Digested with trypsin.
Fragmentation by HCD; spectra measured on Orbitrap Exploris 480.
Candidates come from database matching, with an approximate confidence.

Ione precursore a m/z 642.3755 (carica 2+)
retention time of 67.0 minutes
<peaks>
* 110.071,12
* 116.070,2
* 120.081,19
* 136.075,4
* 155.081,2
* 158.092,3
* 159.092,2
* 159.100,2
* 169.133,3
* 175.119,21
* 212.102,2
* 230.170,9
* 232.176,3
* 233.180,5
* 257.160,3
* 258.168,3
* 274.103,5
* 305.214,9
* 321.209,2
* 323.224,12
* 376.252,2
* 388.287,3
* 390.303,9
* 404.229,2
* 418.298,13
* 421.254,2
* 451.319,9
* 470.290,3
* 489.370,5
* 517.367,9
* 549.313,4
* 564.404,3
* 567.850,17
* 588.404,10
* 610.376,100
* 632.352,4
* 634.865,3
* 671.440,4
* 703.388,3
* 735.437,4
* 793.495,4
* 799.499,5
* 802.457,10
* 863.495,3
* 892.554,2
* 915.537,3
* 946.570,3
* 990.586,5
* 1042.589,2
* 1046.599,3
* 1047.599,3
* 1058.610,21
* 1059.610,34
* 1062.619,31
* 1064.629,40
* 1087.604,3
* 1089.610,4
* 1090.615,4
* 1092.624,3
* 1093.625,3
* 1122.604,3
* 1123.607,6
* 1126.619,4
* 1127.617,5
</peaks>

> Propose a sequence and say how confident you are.
(+304.21)-IVAM(+15.99)QFVR
Posterior probability: 99%

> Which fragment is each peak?
F immonium 120.081
y1-NH3 158.092
y1 175.119
y2-NH3 257.160
cleaved tag 305.214
a1 390.303
y3-NH3 404.229
b1 418.298
y3 421.254
a2 489.370
b2 517.367
y4 549.313
b3 588.404
precursor-CH4SO(2+) 610.376
y5-CH4SO 632.352
b4-CH4SO 671.440
y6-CH4SO 703.388
b4 735.437
b5-CH4SO 799.499
y7-CH4SO 802.457
b5 863.495
b6-CH4SO 946.570

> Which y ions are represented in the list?
y1, y3 and y4.

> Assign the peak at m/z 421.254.
The peak at m/z 421.254 comes from y3, that is, the last 3 residues (FVR), charge 1+.

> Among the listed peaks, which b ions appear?
b1, b2, b3, b4 and b5.